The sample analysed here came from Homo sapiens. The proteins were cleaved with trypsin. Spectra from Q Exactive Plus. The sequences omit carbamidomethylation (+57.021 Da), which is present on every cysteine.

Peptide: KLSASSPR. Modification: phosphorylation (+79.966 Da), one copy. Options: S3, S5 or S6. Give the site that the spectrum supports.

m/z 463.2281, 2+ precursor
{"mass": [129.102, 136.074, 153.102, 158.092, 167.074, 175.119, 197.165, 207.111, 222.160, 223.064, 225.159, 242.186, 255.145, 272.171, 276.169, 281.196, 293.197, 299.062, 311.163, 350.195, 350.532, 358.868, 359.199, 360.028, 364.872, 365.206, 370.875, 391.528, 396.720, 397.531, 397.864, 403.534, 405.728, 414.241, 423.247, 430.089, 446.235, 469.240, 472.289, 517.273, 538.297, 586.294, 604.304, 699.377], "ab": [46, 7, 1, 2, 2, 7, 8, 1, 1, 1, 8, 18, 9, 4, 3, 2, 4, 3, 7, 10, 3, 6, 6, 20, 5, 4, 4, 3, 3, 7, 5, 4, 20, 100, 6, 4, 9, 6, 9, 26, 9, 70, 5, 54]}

Assigned site S3: KLS[+79.9663]ASSPR. When tested against y4 at 446.235 and y5 at 517.273, the placement at S3 holds and the placement at S5 does not. There is a fit between y3 at 359.199, y4 at 446.235 and y5 at 517.273 and S3, and none between y3 at 359.199, y4 at 446.235 and y5 at 517.273 and S6.

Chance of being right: 99%
Peak labels:
| m/z | ion |
|---|---|
| 158.092 | y1-NH3 |
| 175.119 | y1 |
| 225.159 | b2-NH3 |
| 242.186 | b2 |
| 255.145 | y2-NH3 |
| 272.171 | y2 |
| 350.195 | y7-H3PO4++ |
| 359.199 | y3 |
| 414.241 | precursor-H3PO4++ |
| 446.235 | y4 |
| 517.273 | y5 |
| 586.294 | y6-H3PO4 |
| 699.377 | y7-H3PO4 |